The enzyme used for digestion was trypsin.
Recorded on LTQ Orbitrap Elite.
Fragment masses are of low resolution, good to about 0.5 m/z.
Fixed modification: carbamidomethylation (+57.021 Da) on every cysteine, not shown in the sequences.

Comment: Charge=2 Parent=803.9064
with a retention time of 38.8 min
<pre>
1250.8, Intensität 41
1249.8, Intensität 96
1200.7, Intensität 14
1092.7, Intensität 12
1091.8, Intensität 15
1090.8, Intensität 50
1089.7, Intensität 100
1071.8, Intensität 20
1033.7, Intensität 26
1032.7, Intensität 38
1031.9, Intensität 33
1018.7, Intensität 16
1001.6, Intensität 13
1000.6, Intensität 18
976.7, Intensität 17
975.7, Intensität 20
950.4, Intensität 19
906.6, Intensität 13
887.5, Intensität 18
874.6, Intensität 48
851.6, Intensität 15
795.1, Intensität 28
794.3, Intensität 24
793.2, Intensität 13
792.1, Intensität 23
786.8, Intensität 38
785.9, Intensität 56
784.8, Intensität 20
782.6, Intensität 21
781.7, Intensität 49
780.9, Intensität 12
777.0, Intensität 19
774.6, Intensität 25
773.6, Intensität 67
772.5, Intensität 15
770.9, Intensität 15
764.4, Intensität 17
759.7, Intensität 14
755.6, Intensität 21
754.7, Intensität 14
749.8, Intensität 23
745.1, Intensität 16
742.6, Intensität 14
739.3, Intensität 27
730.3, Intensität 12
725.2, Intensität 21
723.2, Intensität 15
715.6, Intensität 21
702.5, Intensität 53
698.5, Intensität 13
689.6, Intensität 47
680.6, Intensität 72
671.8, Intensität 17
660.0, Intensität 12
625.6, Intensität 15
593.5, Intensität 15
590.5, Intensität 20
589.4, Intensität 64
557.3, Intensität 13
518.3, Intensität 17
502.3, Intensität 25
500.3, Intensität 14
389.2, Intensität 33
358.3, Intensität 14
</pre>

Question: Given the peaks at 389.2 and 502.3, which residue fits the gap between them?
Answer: The two peaks differ by 113.1; this matches leucine or isoleucine (L/I), residue mass 113.1.

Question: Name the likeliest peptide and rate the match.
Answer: TGAQCGGTTALSLLEK
Confidence in the match: confident, 99%

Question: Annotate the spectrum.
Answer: 358.3 -> b(4), 389.2 -> y(3), 500.3 -> b(5)-18, 502.3 -> y(4), 518.3 -> b(5), 557.3 -> b(6)-18, 589.4 -> y(5), 590.5 -> y(5) isotope, 625.6 -> y(12)^2, 689.6 -> y(13)^2, 702.5 -> y(6), 725.2 -> y(14)^2, 755.6 -> y(7)-18, 773.6 -> y(7), 774.6 -> y(7) isotope, 795.1 -> p-18^2, 874.6 -> y(8), 975.7 -> y(9), 1000.6 -> b(11)-18, 1001.6 -> b(11)-18 isotope, 1032.7 -> y(10), 1033.7 -> y(10) isotope, 1089.7 -> y(11), 1090.8 -> y(11) isotope, 1200.7 -> b(13)-18, 1249.8 -> y(12), 1250.8 -> y(12) isotope

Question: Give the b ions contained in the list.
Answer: b4 and b5.